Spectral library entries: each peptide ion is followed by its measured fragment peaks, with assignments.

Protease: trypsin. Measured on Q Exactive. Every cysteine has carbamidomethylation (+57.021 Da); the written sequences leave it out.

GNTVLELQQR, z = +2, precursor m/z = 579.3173
110.072 (35)  127.051 (31)  129.102 (63)
136.076 (30)  144.078 (18)[a2]  147.113 (32)
155.045 (28)[b2-17]  155.118 (30)  167.055 (50)
172.072 (210)[b2]  173.128 (116)[internal-TV-28]  175.119 (131)[y1]
183.114 (30)[internal-TV-18]  201.123 (26)[internal-TV]  212.105 (20)
214.118 (19)  215.140 (25)[internal-LE-28]  227.114 (62)
229.118 (21)  235.120 (80)  238.082 (20)
239.094 (27)  243.136 (29)[internal-LE]  245.125 (69)[a3]
253.130 (142)  255.109 (329)[b3-18]  273.119 (230)[b3]
285.010 (24)  286.152 (27)[y2-17]  299.061 (133)
303.177 (35)[y2]  309.154 (59)  326.183 (81)
327.166 (34)  354.178 (85)[b4-18]  355.069 (39)
357.069 (85)  415.037 (25)  430.720 (20)
431.235 (124)[y3]  544.321 (261)[y4]  673.363 (412)[y5]
769.412 (22)  786.447 (999)[y6]  885.516 (221)[y7]
986.562 (70)[y8]
Chance of being right: 0.99